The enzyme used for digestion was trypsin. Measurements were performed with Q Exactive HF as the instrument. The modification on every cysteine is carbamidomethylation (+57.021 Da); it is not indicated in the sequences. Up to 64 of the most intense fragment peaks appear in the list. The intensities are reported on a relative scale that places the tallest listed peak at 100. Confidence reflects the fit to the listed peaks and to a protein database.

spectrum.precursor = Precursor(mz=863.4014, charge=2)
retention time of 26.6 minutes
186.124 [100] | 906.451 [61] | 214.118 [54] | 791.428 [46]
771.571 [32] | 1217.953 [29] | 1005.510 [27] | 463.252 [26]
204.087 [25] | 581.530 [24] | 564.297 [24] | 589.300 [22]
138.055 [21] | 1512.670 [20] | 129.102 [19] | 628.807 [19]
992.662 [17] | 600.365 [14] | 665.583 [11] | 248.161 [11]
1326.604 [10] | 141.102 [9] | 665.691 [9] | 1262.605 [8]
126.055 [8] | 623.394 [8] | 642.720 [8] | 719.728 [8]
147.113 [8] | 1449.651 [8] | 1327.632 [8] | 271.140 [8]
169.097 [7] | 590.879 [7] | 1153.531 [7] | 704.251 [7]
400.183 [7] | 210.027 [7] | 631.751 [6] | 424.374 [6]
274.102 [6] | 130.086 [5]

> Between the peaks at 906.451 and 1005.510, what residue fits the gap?
Delta = 99.059; match: valine (V) (residue mass 99.068).

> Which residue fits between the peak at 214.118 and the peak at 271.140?
The peaks are 57.022 apart, matching glycine (G) with residue mass 57.021.

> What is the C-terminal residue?
Lysine (K).

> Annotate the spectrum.
129.10 y1-H2O, 130.09 y1-NH3, 147.11 y1, 186.12 a2, 214.12 b2, 248.16 y2, 271.14 b3, 274.10 int(GES), 400.18 b4, 463.25 y4, 564.30 y5, 704.25 b7-NH3, 791.43 y8, 906.45 y9, 1005.51 y10, 1326.60 y13, 1512.67 y15

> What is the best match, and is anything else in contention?
1. NVGESSM(ox)VN(deam)GGLTSQTK [99%]

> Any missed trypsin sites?
Count: 0.

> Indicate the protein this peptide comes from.
Protein spire homolog 1 (Spire1, Q52KF3), residues 261 to 277.

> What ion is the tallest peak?
m/z 186.124 represents a2, namely the first 2 residues (NV), charge 1+, minus CO.